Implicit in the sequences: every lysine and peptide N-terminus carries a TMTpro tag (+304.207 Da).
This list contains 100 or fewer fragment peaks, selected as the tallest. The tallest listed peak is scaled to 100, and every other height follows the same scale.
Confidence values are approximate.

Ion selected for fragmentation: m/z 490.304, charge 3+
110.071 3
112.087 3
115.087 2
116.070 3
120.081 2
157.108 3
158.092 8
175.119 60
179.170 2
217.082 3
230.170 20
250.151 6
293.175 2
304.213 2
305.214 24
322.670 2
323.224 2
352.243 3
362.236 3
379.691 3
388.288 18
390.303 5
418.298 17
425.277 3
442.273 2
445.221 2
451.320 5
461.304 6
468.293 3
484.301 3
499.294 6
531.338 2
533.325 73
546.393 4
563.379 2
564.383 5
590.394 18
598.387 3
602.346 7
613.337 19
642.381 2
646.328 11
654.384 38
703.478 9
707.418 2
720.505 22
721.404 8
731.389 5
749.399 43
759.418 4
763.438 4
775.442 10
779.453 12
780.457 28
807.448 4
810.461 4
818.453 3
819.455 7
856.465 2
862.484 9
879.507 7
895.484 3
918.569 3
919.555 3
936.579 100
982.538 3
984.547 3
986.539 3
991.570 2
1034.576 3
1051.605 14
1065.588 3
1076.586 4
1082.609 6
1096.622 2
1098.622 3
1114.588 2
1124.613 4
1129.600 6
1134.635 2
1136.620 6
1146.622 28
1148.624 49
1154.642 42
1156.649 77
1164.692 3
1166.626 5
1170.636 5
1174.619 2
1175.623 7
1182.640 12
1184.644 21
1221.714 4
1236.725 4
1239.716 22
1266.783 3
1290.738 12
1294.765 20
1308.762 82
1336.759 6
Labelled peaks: Imm-R-NH3 = 112.087 | y2++ = 304.213 | tag ion = 305.214 | y3-NH3++ = 352.243 | y4++ = 425.277 | y1 = 451.320 | parent-H2O+++ = 484.301 | b2 = 533.325 | y2-NH3 = 590.394 | b3-H2O = 602.346 | y3-NH3 = 703.478 | y3 = 720.505 | a4 = 721.404 | b4-H2O = 731.389 | b4 = 749.399 | b5 = 862.484 | y5-H2O = 918.569 | y5-NH3 = 919.555 | y5 = 936.579
Candidates, best first:
#1 VESEIRK - fairly confident
Explained intensity: 29%
Protein match: Golgb1 protein (Golgb1, B2RWW2)
Residues: 1970-1976
Organism: Mus musculus
Precursor neutral mass: 1467.890 Da
Order not fixed by the main ion series: V1-E2

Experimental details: The sample analysed here came from Mus musculus. Conditions of this sample: strain: C57BL/6J; genotype: wild type; mixed in run: ages 6, 15, 24 and 30 months. The sample was digested using trypsin. The measurements were made on Orbitrap Fusion Lumos.